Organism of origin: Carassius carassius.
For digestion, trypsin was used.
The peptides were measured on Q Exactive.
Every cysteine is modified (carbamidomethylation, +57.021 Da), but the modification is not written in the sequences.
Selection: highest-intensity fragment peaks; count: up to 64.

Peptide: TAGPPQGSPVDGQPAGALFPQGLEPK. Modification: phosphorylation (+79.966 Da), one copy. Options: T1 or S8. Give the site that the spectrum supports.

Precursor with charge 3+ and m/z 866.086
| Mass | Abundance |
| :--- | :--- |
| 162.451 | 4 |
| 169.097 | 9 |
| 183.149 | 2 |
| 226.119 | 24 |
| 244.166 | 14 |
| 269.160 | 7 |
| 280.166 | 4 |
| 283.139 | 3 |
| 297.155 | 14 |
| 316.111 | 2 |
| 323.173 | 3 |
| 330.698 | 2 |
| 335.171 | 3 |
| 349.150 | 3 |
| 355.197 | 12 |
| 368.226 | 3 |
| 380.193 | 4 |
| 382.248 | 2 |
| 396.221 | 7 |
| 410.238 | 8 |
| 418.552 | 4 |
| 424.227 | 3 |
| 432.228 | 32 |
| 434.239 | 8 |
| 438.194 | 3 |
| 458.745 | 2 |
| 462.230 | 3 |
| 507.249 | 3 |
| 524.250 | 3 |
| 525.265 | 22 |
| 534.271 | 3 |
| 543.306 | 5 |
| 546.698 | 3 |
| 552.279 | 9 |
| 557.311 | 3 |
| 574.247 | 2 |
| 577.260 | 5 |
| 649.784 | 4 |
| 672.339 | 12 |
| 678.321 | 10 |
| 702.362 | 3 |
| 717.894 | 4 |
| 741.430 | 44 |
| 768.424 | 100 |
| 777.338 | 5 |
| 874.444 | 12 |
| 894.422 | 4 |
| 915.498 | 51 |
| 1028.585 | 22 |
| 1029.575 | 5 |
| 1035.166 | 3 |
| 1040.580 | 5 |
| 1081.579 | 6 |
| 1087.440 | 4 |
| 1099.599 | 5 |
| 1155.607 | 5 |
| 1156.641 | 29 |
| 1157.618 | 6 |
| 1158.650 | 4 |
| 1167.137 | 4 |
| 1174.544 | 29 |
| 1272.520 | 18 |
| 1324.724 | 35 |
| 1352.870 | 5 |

Site = S8; peptide = TAGPPQGS(ph)PVDGQPAGALFPQGLEPK. Fits S8, not T1: b5 at 424.227 and b6 at 552.279.

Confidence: near certain
Peak assignments:
768.424 → y7
915.498 → y8
1324.724 → y13
1174.544 → b13-H3PO4
1156.641 → y11
226.119 → internal PQ
525.265 → internal PQGLE
1028.585 → y9
1272.520 → b13
297.155 → internal QPA
244.166 → y2
874.444 → b10-H3PO4
355.197 → y3-H2O
678.321 → b8-H3PO4
552.279 → b6
169.097 → internal PA
410.238 → internal PAGAL
1099.599 → y10
543.306 → y5
717.894 → y14-H2O++
380.193 → internal GPPQ
1087.440 → b11
283.139 → internal PQG
424.227 → b5
534.271 → b6-H2O
557.311 → internal PAGALF
323.173 → internal PPQ